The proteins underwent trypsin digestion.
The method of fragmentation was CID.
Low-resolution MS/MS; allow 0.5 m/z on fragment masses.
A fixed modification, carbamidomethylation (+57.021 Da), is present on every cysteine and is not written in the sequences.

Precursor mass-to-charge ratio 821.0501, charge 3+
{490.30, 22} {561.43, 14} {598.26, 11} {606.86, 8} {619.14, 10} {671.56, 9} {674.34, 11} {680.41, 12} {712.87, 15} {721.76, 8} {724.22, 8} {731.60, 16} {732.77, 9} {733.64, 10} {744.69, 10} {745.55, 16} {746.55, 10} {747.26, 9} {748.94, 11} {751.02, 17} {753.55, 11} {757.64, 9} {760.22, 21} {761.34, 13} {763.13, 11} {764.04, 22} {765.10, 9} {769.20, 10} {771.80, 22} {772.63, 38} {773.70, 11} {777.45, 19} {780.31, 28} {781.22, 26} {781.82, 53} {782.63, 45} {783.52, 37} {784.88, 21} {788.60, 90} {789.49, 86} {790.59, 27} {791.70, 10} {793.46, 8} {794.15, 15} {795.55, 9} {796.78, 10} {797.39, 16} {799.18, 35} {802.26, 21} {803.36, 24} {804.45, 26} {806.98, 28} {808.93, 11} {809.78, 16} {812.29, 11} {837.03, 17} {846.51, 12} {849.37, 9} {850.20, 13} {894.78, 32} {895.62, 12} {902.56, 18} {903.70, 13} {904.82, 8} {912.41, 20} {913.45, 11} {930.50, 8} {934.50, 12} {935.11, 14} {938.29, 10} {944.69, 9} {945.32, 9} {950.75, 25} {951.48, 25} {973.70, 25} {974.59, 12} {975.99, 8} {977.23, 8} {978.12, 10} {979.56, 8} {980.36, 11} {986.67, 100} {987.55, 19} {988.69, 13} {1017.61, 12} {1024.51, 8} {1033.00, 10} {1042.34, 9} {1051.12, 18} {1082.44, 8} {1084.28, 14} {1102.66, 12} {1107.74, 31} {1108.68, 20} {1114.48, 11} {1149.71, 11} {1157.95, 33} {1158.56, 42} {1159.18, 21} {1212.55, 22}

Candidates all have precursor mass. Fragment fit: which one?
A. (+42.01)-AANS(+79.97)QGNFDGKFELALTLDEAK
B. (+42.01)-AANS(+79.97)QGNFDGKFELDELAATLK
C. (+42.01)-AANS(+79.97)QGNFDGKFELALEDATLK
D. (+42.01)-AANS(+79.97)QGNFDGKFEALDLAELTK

(+42.01)-AANS(+79.97)QGNFDGKFEALDLAELTK, candidate D. Matched b and y ions per candidate: 15 for A, 16 for B, 16 for C and 25 for D.

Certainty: very strong, 99%
Peaks accounted for: y4 490.30 | y5 561.43 | y6 674.34 | y8 902.56 | y9 973.70 | y10 1102.66 | y17^2 934.50 | b8 912.41 | b10 1084.28 | b11 1212.55 | b11^2 606.86 | b15^2 837.03 | b16^2 894.78 | b18^2 986.67 | b19^2 1051.12 | b20^2 1107.74 | b21^2 1157.95 | b12^2 or y12-18^2 680.41 | precursor-98^3 788.60 | y8 iso1 903.70 | b8 iso1 913.45 | y9 iso1 974.59